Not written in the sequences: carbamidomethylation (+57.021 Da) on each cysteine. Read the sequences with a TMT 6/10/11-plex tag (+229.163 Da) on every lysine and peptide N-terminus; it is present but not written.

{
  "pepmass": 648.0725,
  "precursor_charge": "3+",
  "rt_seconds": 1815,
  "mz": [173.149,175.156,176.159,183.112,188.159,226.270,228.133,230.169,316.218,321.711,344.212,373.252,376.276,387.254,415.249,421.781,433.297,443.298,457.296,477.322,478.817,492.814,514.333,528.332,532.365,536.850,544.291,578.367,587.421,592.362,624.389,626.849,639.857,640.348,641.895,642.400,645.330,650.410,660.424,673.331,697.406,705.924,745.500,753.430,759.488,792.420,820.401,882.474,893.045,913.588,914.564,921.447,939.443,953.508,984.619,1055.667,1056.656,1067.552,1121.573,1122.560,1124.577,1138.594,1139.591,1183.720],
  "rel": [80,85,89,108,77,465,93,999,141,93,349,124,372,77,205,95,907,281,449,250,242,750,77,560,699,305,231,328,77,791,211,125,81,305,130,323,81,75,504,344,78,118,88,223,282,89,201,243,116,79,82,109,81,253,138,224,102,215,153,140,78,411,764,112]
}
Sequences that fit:
* KTGPAAAQVQVGK | 99%
Mods: only the fixed ones | Formula: C78[13C]12H155N20[15N]3O23 | Theoretical neutral mass: 1941.1980 Da | Error: -1.2 ppm | Protein match: Treacle protein (TCOF1, Q13428) | Precursor neutral mass: 1941.196 Da
Fragment annotation:
- 376.276: y1
- 433.297: y2
- 532.365: y3
- 660.424: y4
- 759.488: y5
- 587.421: b1
- 745.500: b3
- 373.252: b3^2
- 421.781: b4^2
- 913.588: b5
- 457.296: b5^2
- 984.619: b6
- 492.814: b6^2
- 1055.667: b7
- 528.332: b7^2
- 1183.720: b8
- 592.362: b8^2
- 641.895: b9^2
- 705.924: b10^2
- 697.406: b10-NH3^2
- 642.400: p-NH3^3
- 228.133: int(QV)
- 230.169: whole tag

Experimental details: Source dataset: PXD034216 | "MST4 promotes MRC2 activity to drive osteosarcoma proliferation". Origin (species): Homo sapiens. Conditions of this sample: strain: SaOS-2; material: osteosarcoma cells; tmt mix: MST4 overexpression and empty vector control, three replicates each. Digestion enzyme: trypsin. Mass spectrometer: Orbitrap Fusion. Fragmentation method: HCD.